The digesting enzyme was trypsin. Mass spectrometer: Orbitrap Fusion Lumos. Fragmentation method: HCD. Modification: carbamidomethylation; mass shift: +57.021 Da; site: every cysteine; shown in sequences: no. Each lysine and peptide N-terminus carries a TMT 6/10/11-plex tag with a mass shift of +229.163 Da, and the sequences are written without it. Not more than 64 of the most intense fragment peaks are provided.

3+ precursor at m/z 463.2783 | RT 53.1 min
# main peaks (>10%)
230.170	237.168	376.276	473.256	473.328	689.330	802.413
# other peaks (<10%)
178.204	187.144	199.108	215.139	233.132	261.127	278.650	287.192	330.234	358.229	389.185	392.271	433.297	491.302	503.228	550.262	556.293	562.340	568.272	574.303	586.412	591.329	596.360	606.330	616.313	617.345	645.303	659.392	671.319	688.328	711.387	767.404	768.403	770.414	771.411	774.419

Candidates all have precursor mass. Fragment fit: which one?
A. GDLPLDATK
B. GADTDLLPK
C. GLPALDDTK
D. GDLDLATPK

Candidate B, GADTDLLPK. Matches among the b and y ions: 2 for A, 10 for B, 2 for C and 4 for D.

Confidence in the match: 99%
Assigned peaks:
230.170,tag ion
237.168,y_2^2
287.192,b_1
330.234,a_2
358.229,b_2
376.276,y_1
473.256,b_3
473.328,y_2
556.293,b_4-H2O
574.303,b_4
586.412,y_3
671.319,b_5-H2O
689.330,b_5
774.419,a_6
802.413,b_6